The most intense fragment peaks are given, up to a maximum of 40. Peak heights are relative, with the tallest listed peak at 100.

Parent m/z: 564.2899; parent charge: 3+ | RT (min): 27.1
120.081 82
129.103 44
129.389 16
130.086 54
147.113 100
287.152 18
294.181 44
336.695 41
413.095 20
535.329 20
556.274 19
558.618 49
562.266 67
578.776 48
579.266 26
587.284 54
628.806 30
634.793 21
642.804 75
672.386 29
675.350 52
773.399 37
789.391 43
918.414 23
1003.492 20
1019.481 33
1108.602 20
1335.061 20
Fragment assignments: 120.08 is imm. F, 129.10 is y1-H2O, 130.09 is y1-NH3, 147.11 is y1, 287.15 is b2-NH3, 294.18 is y2, 336.70 is y5++, 535.33 is y4, 558.62 is precursor-NH3+++, 562.27 is b4, 578.78 is b9++, 642.80 is b10++, 672.39 is y5, 675.35 is b5, 789.39 is b6, 1019.48 is b8
Candidate sequences: {"FREELNETHQLFK": "firm"}
PTMs: none
Formula: C76H115N21O23
Theoretical neutral mass: 1689.8475 Da
Precursor error: +0.2 ppm
Explained intensity: 72%
Protein match: Probable protease SohB (sohB, P0AG14)
Position in protein: 247-259
Species: Escherichia coli
Precursor neutral mass: 1689.848 Da
Order taken from the database: F1-E4, E7-T8

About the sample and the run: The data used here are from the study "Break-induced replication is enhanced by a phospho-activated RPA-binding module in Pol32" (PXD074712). Organisms in this study: Escherichia coli and Saccharomyces cerevisiae. The sample: material: recombinant Trx-Pol32 RBM (aa 248-264) fusion protein expressed in E. coli; treatment: in vitro kinase reaction with TAP-tagged Rim11. Protease: trypsin. Recorded with HCD fragmentation (instrument: Orbitrap Exploris 480).